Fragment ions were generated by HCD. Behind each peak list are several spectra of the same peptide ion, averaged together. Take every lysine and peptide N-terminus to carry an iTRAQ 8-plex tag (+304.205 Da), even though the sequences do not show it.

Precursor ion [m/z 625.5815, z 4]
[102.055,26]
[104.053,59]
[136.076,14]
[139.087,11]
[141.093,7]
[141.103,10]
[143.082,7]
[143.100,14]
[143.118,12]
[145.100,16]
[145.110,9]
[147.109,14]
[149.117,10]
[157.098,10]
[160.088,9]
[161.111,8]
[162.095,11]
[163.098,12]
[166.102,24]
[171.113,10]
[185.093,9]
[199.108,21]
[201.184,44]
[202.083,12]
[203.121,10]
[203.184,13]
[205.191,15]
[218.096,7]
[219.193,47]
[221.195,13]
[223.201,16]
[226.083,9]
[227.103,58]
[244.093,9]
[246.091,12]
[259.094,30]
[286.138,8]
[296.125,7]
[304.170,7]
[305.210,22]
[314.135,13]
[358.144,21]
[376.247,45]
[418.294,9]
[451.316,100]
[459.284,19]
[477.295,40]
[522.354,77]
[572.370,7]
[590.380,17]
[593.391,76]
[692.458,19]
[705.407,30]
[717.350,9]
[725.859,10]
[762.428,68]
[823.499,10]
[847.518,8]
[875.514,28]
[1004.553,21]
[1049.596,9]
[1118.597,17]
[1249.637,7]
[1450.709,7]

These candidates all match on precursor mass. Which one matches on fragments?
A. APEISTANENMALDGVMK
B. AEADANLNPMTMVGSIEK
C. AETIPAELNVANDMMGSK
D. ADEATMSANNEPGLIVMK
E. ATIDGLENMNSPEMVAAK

Answer: E

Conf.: 99%
Peak assignments: 102.055 -> imm(E) | 104.053 -> imm(M) | 143.082 -> internal AA | 143.118 -> internal GL-CO | 157.098 -> internal SP-CO | 171.113 -> internal GL | 185.093 -> internal SP | 199.108 -> internal PE-CO | 202.083 -> internal NS | 218.096 -> internal NM-CO | 226.083 -> internal EN-H2O | 227.103 -> internal PE | 244.093 -> internal EN | 246.091 -> internal NM | 286.138 -> internal IDG | 296.125 -> internal SPE-H2O | 305.210 -> tag ion | 314.135 -> internal SPE | 358.144 -> internal PEM | 376.247 -> b1 | 451.316 -> y1 | 459.284 -> b2-H2O | 477.295 -> b2 | 522.354 -> y2 | 572.370 -> b3-H2O | 590.380 -> b3 | 593.391 -> y3 | 692.458 -> y4 | 705.407 -> b4 | 762.428 -> b5 | 823.499 -> y5 | 847.518 -> a6 | 875.514 -> b6 | 1004.553 -> b7 | 1049.596 -> y7 | 1118.597 -> b8 | 1249.637 -> b9 | 1450.709 -> b11